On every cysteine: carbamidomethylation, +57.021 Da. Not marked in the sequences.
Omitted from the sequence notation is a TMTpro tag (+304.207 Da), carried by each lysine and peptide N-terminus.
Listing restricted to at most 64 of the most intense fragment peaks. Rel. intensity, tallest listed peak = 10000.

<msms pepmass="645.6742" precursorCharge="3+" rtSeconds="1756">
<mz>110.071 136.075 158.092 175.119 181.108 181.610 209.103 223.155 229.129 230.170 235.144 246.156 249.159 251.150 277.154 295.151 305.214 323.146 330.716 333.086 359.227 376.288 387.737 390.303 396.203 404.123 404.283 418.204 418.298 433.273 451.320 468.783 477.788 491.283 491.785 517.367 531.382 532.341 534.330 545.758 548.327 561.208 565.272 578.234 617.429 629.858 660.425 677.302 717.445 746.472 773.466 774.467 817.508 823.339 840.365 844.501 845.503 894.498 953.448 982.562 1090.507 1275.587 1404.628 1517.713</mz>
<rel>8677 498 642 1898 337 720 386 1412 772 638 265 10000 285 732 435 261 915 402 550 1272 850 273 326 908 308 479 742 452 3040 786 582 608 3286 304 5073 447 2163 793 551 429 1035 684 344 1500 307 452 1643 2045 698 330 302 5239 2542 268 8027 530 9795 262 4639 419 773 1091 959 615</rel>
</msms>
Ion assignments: 110.071 is immonium H, 136.075 is immonium Y, 158.092 is y1-NH3, 175.119 is y1, 181.108 is AH-CO internal, 209.103 is AH internal, 223.155 is HI-CO internal, 229.129 is y2-NH3, 246.156 is y2, 249.159 is IY-CO internal, 251.150 is HI internal, 277.154 is IY internal, 305.214 is tag ion, 323.146 is GGAH internal, 333.086 is CGD internal, 390.303 is a1, 404.123 is CGDA internal, 418.204 is y4, 418.298 is b1, 491.785 is b7++, 531.382 is b2, 545.758 is y9++, 548.327 is b8++, 561.208 is y5-NH3, 578.234 is y5, 629.858 is b9++, 660.425 is b3, 677.302 is y6, 717.445 is b4, 746.472 is a5, 774.467 is b5, 817.508 is a6, 823.339 is y7-NH3, 840.365 is y7, 845.503 is b6, 953.448 is y8, 982.562 is b7, 1090.507 is y9, 1275.587 is y12, 1404.628 is y13, 1517.713 is y14
Candidates, best first:
* LIEGGAHIYVCGDAR (confident)
Theoretical neutral mass: 1934.0005 Da
Precursor mass error: +0.2 ppm
Share of listed intensity explained: 86%
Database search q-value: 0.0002
Protein: NADPH--cytochrome P450 reductase (POR, P16435)
Organism: Homo sapiens
Measured neutral mass: 1934.001 Da
Stretches of unproven order: G12-D13

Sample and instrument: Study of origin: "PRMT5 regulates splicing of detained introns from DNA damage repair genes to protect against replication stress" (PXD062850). Source species: Homo sapiens. Sample conditions: material: Merkel cell carcinoma cells. The protease used was trypsin. MS/MS on Orbitrap Eclipse, fragmentation by HCD.